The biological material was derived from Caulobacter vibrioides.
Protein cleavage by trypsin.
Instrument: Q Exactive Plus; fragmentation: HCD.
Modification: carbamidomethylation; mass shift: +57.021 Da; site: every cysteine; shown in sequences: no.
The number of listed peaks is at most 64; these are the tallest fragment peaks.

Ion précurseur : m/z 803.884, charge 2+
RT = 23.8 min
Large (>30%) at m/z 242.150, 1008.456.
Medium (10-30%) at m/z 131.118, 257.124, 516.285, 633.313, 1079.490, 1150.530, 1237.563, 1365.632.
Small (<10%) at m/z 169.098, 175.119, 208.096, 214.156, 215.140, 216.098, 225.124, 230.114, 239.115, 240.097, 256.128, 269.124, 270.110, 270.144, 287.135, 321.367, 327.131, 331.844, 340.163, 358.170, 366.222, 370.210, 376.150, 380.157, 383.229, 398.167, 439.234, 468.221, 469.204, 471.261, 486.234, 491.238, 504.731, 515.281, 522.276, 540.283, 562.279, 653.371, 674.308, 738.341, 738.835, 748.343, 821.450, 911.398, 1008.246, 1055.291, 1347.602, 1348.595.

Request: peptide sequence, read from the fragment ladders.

In neutral form, the 2+ precursor at m/z 803.884 has a mass of 1605.753 Da.

The y ions, taken from the C-terminus, build up from water plus a proton (19.018):
y1 175.119: +156.101 = R
y(n) 491.238: +316.119 = a gap (could be C(+57.02) + R, in either order)
y(n) 562.279: +71.041 = A
y(n) 633.313: +71.034 = A
y(n) 748.343: +115.030 = D
y(n) 911.398: +163.055 = Y
y(n) 1008.456: +97.058 = P
y(n) 1079.490: +71.034 = A
y(n) 1150.530: +71.040 = A
y(n) 1237.563: +87.033 = S
y(n) 1365.632: +128.069 = Q
Mass difference, last y ion to MH+: 241.13 = a gap (could be L/I + Q, in either order)

b series, N-terminal end first, starting from the mass of a proton (1.007):
b2 242.150: +241.143 = a gap (could be L/I + Q, in either order)
b3 370.210: +128.060 = Q

Partial sequence: {241.143}QSAAPYDAA{316.119}R.

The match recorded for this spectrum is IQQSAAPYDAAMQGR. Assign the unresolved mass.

241.143 Da is IQ, whose residues add up to 241.143.
316.119 Da is MQG, whose residues add up to 316.121.
Peptide mass: 1605.757 Da (calculated).

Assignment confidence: 0.99
Assignments:
* 175.12 = y1 +R
* 491.24 = y4 +MQG
* 562.28 = y5 +A
* 633.31 = y6 +A
* 748.34 = y7 +D
* 911.40 = y8 +Y
* 1008.46 = y9 +P
* 504.73 = y9^2+
* 1079.49 = y10 +A
* 1150.53 = y11 +A
* 1237.56 = y12 +S
* 1365.63 = y13 +Q
* 242.15 = b2 +IQ
* 370.21 = b3 +Q
* 1347.60 = y13-H2O
* 1348.60 = y13-NH3
* 674.31 = y13-H2O^2+
* 738.34 = y14-H2O^2+
* 738.84 = y14-NH3^2+
* 225.12 = b2-NH3
* 439.23 = b4-H2O
* 214.16 = a2
* 169.10 = internal-AP
* 216.10 = internal-QS
* 230.11 = internal-SAA
* 257.12 = internal-QQ
* 269.12 = internal-QSA-H2O
* 287.14 = internal-QSA
* 358.17 = internal-QSAA
* 376.15 = internal-PYD